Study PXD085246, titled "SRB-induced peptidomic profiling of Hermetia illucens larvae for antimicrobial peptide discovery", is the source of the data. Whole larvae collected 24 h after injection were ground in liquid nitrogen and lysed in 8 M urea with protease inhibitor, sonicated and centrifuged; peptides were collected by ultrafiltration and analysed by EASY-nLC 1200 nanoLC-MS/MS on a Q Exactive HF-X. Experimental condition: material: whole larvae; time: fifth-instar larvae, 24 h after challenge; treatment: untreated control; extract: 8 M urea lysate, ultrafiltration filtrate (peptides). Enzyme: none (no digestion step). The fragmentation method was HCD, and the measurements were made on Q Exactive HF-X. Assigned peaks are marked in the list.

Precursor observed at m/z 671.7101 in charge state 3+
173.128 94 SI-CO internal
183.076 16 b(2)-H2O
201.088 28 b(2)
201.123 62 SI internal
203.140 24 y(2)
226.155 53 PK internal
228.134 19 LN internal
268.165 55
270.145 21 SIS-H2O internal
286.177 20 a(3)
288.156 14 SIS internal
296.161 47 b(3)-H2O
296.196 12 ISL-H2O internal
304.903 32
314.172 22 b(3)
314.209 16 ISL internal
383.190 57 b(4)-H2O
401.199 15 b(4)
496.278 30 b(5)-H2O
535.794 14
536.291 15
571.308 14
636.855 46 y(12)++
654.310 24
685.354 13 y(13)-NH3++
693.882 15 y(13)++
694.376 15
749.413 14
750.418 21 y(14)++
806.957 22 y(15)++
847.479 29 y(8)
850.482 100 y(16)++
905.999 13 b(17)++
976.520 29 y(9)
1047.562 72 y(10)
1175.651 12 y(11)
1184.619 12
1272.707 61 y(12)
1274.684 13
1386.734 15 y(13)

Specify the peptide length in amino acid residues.
19 residues long.

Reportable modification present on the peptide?
Yes, it bears acetylation on the N-terminus.

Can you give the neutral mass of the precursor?
The expression (m/z − 1.00728) × 3 evaluates to 2012.108 Da.

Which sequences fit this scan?
(ac)-ASISLLNPKAEFARAAQAL
Match confidence: firm